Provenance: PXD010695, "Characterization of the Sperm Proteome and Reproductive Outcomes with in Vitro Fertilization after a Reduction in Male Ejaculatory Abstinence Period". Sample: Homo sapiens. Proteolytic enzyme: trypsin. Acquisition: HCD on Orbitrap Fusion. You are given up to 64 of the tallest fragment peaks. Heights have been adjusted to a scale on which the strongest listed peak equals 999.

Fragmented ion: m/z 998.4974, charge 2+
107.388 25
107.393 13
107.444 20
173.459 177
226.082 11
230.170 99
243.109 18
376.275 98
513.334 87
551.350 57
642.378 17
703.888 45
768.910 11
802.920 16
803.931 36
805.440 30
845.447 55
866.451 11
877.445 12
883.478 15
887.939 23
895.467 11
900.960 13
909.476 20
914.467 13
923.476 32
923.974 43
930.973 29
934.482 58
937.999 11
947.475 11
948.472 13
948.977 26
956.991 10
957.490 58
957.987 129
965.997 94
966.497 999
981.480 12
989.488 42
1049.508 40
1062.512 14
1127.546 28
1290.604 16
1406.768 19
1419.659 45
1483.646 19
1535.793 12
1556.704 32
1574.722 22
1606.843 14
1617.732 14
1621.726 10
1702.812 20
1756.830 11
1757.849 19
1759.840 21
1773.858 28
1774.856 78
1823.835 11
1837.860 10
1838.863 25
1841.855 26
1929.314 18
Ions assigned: 376.275 y1 +K(+229.16), 513.334 y2 +H, 642.378 y3 +E, 805.440 y4 +Y, 934.482 y5 +E, 1049.508 y6 +D, 1406.768 y7 +K(+229.16), 703.888 y7²⁺, 1606.843 y9 +AE, 803.931 y9²⁺, 877.445 y10²⁺ +M(+15.99), 243.109 b2 +NQ, 947.475 b6, 1062.512 b7 +D, 1483.646 b10 +EYE, 845.447 y10-CH4SO²⁺, 226.082 b2-NH3, 883.478 b6-CH4SO, 1127.546 b8-CH4SO, 1419.659 b10-CH4SO, 966.497 p-CH4SO²⁺, 989.488 p-H2O²⁺, 230.170 cleaved tag, 948.472 b6 iso1
Hits:
1. NQM(+15.99)AEK(+229.16)DEYEHK(+229.16) (99%)
Molecular formula: C79[13C]8H136N20[15N]2O29S | Theoretical neutral mass: 1994.9773 Da | Precursor error: +1.5 ppm | Explained intensity: 60% | Backbone bonds with an ion: 9 of 11 | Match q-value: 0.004 | Taxon: Homo sapiens | Observed mass: 1994.980 Da | Order not shown by the fragments: N1-Q2, A4-E5